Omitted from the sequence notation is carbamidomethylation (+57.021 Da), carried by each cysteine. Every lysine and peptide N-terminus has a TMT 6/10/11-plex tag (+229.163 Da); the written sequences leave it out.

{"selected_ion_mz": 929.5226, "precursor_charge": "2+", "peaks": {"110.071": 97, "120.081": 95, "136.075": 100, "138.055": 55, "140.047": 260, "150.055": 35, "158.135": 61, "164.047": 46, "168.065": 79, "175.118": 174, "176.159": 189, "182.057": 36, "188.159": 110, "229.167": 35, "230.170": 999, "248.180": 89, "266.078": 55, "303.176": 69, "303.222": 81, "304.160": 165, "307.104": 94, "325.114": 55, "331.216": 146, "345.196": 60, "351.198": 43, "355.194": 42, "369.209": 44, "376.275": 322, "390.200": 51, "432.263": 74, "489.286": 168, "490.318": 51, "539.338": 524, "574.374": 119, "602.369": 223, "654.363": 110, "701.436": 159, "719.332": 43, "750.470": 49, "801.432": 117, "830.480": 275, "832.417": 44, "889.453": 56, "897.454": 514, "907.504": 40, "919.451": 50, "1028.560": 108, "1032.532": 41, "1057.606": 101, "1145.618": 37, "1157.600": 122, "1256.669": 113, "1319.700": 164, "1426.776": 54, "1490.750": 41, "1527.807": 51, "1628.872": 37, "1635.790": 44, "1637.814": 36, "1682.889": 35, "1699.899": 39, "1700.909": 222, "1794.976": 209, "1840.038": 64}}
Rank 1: TTGIVEVQFDYK
P(correct): 99%
Chemical formula: C80[13C]8H138N16[15N]2O25 | Calculated monoisotopic mass: 1857.0290 Da | Error: +0.9 ppm | Bond coverage: 10 of 11 | From protein: Guanine nucleotide-binding protein G(O) subunit alpha (NEMVEDRAFT_v1g237532, A7SUS4) | Protein positions: 182-193 | Precursor neutral mass: 1857.031 Da | Residues the ladder does not order: V7-Q8
Explained peaks: 230.170 = tag ion, 539.338 = y2, 376.275 = y1, 830.480 = b6, 602.369 = b4, 489.286 = b3, 1319.700 = b10, 701.436 = b5, 331.216 = b1, 1157.600 = y7, 574.374 = a4, 801.432 = y4, 1256.669 = y8, 654.363 = y3, 1028.560 = y6, 1057.606 = b8, 136.075 = immonium Y, 120.081 = immonium F, 303.222 = a1, 432.263 = b2, 1426.776 = y10, 1527.807 = y11

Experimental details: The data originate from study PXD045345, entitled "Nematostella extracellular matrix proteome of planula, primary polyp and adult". Sample from Nematostella vectensis. The enzyme used for digestion was trypsin. Instrument of acquisition: Q Exactive.